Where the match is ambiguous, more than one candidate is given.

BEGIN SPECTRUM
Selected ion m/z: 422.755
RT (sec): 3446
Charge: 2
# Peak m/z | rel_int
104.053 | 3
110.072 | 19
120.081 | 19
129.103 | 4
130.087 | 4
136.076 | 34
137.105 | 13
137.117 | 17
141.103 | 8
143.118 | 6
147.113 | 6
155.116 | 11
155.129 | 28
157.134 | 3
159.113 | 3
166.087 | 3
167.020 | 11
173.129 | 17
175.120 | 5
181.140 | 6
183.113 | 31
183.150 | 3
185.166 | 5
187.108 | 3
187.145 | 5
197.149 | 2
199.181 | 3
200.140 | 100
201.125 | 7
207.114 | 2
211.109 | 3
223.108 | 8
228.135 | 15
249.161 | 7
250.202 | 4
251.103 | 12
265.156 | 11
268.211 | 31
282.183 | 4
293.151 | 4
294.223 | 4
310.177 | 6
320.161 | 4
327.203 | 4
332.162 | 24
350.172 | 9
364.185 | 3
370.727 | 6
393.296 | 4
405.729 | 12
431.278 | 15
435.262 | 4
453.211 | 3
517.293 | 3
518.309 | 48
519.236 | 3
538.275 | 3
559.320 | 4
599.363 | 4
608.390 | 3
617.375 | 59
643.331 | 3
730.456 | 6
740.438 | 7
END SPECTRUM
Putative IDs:
1) NLVSYLK(+8.01) (prob. 99%)
Modified residues: a heavy SILAC label on K7
Formula: C33[13C]6H65N7[15N]2O11
Matched intensity: 60%
Backbone bonds with an ion: 6 of 6
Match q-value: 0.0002
Measured neutral mass: 843.495 Da
Peaks accounted for:
136.076  immonium Y
137.117  y1-H2O
155.129  y1
159.113  VS-CO internal
187.108  VS internal
200.140  a2
211.109  b2-NH3
223.108  SY-CO internal
228.135  b2
250.202  y2-H2O
251.103  SY internal
268.211  y2
310.177  b3-NH3
327.203  b3
332.162  VSY-H2O internal
350.172  VSY internal
364.185  SYL internal
431.278  y3
518.309  y4
599.363  y5-H2O
617.375  y5
730.456  y6

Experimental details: Species sampled: Homo sapiens. Sample details: strain: SNU-16; material: cells; health: stomach cancer; fraction: fraction 6. Protease: trypsin. The fragmentation method was HCD, and the measurements were made on Q Exactive.